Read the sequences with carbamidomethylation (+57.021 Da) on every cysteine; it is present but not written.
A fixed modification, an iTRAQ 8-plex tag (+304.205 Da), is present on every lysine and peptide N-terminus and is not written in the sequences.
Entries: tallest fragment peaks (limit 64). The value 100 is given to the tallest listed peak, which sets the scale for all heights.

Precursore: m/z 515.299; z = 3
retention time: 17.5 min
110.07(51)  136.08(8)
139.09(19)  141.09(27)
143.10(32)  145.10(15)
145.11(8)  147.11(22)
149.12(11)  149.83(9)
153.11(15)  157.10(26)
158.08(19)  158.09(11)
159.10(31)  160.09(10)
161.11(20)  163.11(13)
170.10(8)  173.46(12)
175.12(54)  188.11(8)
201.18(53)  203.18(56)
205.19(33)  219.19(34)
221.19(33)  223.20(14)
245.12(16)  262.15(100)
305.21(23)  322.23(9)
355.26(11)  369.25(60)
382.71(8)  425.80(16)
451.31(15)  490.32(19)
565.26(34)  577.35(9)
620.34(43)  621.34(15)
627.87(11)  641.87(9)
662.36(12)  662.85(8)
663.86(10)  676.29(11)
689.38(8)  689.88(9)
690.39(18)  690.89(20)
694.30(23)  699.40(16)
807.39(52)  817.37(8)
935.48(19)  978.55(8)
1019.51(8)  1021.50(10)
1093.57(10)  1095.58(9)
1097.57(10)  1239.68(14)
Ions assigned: 175.12 = y1+; 262.15 = y2+; 565.26 = y5+; 694.30 = y6+; 807.39 = y7+; 369.25 = b1++; 425.80 = b2++; 490.32 = b3++; 577.35 = b5++; 641.87 = b6++; 158.09 = y1-NH3+; 245.12 = y2-NH3+; 676.29 = y6-H2O+
Peptide: KLESSESR (99%)
Modifications: only the fixed ones
Monoisotopic mass: 1542.8827 Da
Bond coverage: 6 of 7
Residues whose order the peaks leave open: none

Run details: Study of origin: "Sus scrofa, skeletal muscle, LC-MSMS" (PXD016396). Source species: Sus scrofa domesticus. The sample: run type: fraction series; strain: Duroc x Landrace x Large White crossbred; material: longissimus dorsi skeletal muscle; multiplexed diets: control (1.31% lysine), lysine deficiency (0.83% lysine), lysine rescue, pooled reference; fraction: 8. Protease used: trypsin. The spectra come from Orbitrap Fusion, and fragmentation was by HCD.